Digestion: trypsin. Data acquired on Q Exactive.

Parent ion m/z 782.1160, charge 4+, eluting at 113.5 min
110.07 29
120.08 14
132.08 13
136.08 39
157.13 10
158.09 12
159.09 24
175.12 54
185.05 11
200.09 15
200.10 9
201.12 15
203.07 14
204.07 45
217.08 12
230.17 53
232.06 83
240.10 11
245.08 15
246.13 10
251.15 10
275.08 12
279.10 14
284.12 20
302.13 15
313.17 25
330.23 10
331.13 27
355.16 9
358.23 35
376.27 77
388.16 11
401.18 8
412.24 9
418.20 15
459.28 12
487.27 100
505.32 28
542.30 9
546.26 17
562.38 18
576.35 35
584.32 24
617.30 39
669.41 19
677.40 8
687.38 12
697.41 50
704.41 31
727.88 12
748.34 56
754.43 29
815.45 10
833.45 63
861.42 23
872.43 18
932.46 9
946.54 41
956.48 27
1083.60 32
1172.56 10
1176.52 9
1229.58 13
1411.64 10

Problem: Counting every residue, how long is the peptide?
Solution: Length: 26 residues.

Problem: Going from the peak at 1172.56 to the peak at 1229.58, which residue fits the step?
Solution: The peaks are 57.02 apart, matching glycine (G) with residue mass 57.02.

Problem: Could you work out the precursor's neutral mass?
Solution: Applying (m/z − 1.00728) × 4 yields 3124.435 Da.

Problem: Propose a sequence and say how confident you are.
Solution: [+229.1629]-QEPLGSDSEGVNC[+57.0215]LAYDEAIMAQQDR (prob. 99%)

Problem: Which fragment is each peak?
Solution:
- 136.08: immonium Y
- 158.09: y1-NH3
- 175.12: y1
- 230.17: intact tag
- 330.23: a1
- 358.23: b1
- 388.16: int(NC[+57.0215]L)
- 401.18: y3-NH3
- 418.20: y3
- 459.28: a2
- 487.27: b2
- 546.26: y4
- 584.32: b3
- 617.30: y5
- 669.41: a4
- 697.41: b4
- 748.34: y6
- 754.43: b5
- 861.42: y7
- 932.46: y8
- 956.48: b7
- 1172.56: b9
- 1176.52: y10
- 1229.58: b10

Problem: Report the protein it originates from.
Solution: Ubiquitin thioesterase OTUB1 (OTUB1, Q96FW1), residues 11 to 36.

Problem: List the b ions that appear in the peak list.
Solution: b1, b2, b3, b4, b5, b7, b9 and b10.

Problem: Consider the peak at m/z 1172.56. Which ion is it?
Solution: The ion b9 accounts for m/z 1172.56: the first 9 residues (QEPLGSDSE), charge 1+.

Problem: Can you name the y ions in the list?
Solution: y1, y3, y4, y5, y6, y7, y8 and y10.